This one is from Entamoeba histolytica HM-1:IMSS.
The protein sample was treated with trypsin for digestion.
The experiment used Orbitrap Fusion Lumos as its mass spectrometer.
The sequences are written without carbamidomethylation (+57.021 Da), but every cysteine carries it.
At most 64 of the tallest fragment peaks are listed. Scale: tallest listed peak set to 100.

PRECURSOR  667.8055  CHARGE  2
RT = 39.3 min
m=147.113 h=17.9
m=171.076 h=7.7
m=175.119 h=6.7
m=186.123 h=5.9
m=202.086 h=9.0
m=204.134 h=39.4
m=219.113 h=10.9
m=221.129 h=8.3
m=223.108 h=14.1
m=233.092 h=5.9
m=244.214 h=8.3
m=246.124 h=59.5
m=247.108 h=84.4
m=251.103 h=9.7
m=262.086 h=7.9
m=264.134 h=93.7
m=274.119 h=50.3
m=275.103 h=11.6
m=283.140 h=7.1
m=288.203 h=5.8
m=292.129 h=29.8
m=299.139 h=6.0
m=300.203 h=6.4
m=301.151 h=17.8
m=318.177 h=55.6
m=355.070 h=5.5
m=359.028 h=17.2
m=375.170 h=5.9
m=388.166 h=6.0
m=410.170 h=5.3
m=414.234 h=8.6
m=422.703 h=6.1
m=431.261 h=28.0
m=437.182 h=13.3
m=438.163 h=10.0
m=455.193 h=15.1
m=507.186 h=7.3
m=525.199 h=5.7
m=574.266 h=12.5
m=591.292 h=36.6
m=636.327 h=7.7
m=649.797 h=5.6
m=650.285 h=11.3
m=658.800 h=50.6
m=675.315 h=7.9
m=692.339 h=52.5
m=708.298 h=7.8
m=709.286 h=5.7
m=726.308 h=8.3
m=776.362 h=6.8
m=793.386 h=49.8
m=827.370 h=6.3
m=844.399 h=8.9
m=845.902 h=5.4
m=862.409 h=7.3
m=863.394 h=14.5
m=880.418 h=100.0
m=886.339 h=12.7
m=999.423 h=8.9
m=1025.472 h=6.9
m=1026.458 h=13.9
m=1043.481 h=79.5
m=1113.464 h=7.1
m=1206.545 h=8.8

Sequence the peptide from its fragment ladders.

Converting the precursor at m/z 667.8055 (2+) to neutral mass gives 1333.596 Da.

Start at 19.018 (water plus a proton) and follow the y series from the C-terminus:
y1 147.113: +128.095 = K
y2 204.134: +57.021 = G
y3 318.177: +114.043 = N
y4 431.261: +113.084 = L/I
y5 591.292: +160.031 = C(+57.02)
y6 692.339: +101.047 = T
y7 793.386: +101.047 = T
y8 880.418: +87.032 = S
y9 1043.481: +163.063 = Y
y10 1206.545: +163.064 = Y
From the last y ion to the whole peptide (MH+): 128.06 = Q

b fragments, read from the N-terminus, starting with one proton (1.007):
b2 292.129: +291.122 = possibly Q + Y (order not shown)
b3 455.193: +163.064 = Y

Matched peptide: QYYSTTCLNGK. Calculated mass: 1333.597 Da. These steps cannot tell L from I.

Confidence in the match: high
Fragment ions: {"y1+": 147.113, "y2+": 204.134, "y3+": 318.177, "y4+": 431.261, "y5+": 591.292, "y6+": 692.339, "y7+": 793.386, "y8+": 880.418, "y9+": 1043.481, "y10+": 1206.545, "b2+": 292.129, "b3+": 455.193, "y2-H2O+": 186.123, "y3-NH3+": 301.151, "y4-NH3+": 414.234, "y5-NH3+": 574.266, "y6-NH3+": 675.315, "y7-NH3+": 776.362, "y8-H2O+": 862.409, "y8-NH3+": 863.394, "y9-H2O+": 1025.472, "y9-NH3+": 1026.458, "b2-H2O+": 274.119, "b2-NH3+": 275.103, "b3-H2O+": 437.182, "b3-NH3+": 438.163, "b4-NH3+": 525.199, "b6-H2O+": 726.308, "b7-H2O+": 886.339, "b8-H2O+": 999.423, "b9-H2O+": 1113.464, "a2+": 264.134, "prec-H2O++": 658.800, "internal YS-CO": 223.108, "internal YS-H2O": 233.092, "internal YS": 251.103, "internal TC": 262.086, "internal TCL": 375.170, "internal CLN": 388.166}